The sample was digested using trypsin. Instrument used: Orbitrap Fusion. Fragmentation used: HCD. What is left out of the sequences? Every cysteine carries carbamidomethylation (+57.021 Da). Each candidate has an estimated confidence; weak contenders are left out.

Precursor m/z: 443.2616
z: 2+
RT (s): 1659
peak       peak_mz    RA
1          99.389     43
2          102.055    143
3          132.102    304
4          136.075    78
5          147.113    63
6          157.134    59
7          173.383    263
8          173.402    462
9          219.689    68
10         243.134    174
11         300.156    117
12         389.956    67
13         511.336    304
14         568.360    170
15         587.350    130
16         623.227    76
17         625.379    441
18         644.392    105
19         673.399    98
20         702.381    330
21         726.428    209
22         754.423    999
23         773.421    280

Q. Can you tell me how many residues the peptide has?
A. 9 residues.

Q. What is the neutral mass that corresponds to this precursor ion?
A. From (m/z − 1.00728) × 2 we get 884.509 Da.

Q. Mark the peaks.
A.
132.102: y1 +L
511.336: b5
568.360: b6 +G
625.379: b7 +G
754.423: b8 +E
243.134: y2-H2O
300.156: y3-H2O
726.428: a8
102.055: imm(E)

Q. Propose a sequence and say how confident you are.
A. RVAALGGEL (very high, 99%)

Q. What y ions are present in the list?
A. y1.

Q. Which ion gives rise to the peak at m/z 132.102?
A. m/z 132.102: y1, the last residue (L), charge 1+.

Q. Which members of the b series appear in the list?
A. b5, b6, b7 and b8.